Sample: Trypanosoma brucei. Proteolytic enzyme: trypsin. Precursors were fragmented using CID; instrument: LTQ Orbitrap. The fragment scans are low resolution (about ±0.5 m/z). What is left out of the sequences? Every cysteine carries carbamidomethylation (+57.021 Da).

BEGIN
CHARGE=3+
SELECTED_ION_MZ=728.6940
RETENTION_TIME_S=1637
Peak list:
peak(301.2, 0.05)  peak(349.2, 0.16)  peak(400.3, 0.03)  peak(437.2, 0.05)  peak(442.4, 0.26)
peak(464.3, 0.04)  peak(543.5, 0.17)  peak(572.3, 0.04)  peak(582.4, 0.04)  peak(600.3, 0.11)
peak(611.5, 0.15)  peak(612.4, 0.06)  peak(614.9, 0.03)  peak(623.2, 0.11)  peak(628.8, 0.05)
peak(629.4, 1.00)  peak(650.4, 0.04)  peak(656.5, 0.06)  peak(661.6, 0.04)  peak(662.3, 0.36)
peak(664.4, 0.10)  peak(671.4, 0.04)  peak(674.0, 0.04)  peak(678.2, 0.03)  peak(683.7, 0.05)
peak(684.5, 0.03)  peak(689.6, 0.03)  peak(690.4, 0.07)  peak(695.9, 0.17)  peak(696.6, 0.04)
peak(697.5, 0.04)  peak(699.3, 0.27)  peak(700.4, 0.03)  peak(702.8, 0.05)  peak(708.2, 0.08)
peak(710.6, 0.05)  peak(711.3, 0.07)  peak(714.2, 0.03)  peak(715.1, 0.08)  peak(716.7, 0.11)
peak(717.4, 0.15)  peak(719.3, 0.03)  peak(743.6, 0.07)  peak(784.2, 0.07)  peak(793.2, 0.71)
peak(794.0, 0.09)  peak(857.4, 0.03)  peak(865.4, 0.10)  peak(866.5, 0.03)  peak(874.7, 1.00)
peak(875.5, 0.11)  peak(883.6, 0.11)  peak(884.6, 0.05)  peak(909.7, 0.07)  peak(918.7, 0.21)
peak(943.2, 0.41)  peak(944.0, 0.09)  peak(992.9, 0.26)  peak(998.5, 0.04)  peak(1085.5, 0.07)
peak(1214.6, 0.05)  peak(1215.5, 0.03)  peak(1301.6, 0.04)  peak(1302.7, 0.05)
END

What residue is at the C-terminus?
R = arginine.

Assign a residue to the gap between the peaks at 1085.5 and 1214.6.
The gap equals 129.1 and corresponds to glutamate (E), which has a residue mass of 129.0.

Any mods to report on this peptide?
No reportable modification.

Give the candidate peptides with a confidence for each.
VTVHYVGTLESDGSKFDSSR (secure, 99%)

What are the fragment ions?
349.2 -> y3; 437.2 -> b4; 442.4 -> y8(2+); 464.3 -> y4; 543.5 -> y10(2+); 582.4 -> b5-18; 600.3 -> b5; 611.5 -> y5; 612.4 -> y5 isotope; 623.2 -> y17-18(3+); 629.4 -> y17(3+); 662.3 -> y18(3+); 664.4 -> y12(2+); 695.9 -> y19(3+); 699.3 -> b6; 700.4 -> b6 isotope; 715.1 -> y13(2+); 743.6 -> y14(2+); 793.2 -> y15(2+); 857.4 -> b8; 865.4 -> y8-18 or y16-18(2+); 874.7 -> y16(2+); 883.6 -> y8; 884.6 -> y8 isotope; 918.7 -> b17(2+); 943.2 -> y17(2+); 992.9 -> y18(2+); 998.5 -> y9; 1085.5 -> y10; 1214.6 -> y11; 1215.5 -> y11 isotope; 1301.6 -> b12